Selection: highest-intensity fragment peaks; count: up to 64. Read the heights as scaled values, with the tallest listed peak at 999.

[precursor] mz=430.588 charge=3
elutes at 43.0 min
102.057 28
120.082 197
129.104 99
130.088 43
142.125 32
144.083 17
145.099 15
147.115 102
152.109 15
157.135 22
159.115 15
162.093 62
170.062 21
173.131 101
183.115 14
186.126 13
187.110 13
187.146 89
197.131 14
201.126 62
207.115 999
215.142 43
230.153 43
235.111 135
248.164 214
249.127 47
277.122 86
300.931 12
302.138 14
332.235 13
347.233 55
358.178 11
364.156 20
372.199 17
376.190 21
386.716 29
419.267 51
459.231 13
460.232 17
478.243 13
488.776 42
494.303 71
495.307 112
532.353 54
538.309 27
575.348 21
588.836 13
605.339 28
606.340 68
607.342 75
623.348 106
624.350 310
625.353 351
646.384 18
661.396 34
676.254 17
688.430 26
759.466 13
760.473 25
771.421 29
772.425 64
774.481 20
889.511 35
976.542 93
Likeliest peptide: LTVSDLELSGKK
How sure: 99%
Mods: none | Elemental formula: C56H100N14O20 | Theoretical neutral mass: 1288.7238 Da
Ions assigned: 102.057 imm E; 129.104 y1-H2O; 130.088 y1-NH3; 147.115 y1; 187.146 a2; 197.131 b2-H2O; 215.142 b2; 332.235 y3; 419.267 y4; 488.776 y9++; 532.353 y5; 538.309 y10++; 588.836 y11++; 661.396 y6; 774.481 y7; 889.511 y8; 976.542 y9
Further peaks fit a co-eluting peptide: SFEFVTK [z=2] - 235.111 b2; 248.164 y2; 347.233 y3; 364.156 b3; 494.303 y4; 623.348 y5

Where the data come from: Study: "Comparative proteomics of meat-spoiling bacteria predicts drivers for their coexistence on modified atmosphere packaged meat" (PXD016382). Peptides were produced with trypsin as the protease. The peptide ions were fragmented by HCD; the mass spectrometer was Q Exactive HF-X.